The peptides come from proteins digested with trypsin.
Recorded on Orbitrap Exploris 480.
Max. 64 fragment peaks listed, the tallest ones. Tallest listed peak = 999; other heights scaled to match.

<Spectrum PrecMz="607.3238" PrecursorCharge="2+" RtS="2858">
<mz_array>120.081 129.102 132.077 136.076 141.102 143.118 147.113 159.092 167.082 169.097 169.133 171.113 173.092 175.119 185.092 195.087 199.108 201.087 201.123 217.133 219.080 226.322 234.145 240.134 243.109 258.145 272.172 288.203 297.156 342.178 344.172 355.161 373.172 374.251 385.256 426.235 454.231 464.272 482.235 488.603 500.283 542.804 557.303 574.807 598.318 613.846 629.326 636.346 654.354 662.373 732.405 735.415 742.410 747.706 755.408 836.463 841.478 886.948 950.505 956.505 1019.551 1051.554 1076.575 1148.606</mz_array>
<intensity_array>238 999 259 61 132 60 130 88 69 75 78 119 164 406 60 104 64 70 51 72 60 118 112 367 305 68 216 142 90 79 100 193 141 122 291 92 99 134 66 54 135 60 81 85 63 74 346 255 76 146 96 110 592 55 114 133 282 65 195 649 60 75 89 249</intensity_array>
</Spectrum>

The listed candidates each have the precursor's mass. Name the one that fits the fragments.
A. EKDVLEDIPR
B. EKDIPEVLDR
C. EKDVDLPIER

Choose A, EKDVLEDIPR.

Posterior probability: 0.99
Fragment assignments: y1 = 175.119, y2 = 272.172, y3 = 385.256, y4 = 500.283, y5 = 629.326, y6 = 742.410, y7 = 841.478, y8 = 956.505, y9^2 = 542.804, b2 = 258.145, b3 = 373.172, b2-18 = 240.134, b3-18 = 355.161, b4-18 = 454.231, precursor-18^2 = 598.318
Another precursor seems to contribute: NQVAM[+15.9949]NPTNTVFDAKR/3 at m/z 607.97, with b2 = 243.109, b3 = 342.178, y3 = 374.251, y5 = 636.346, y6 = 735.415, y7 = 836.463, y8 = 950.505, y9 = 1051.554, y10 = 1148.606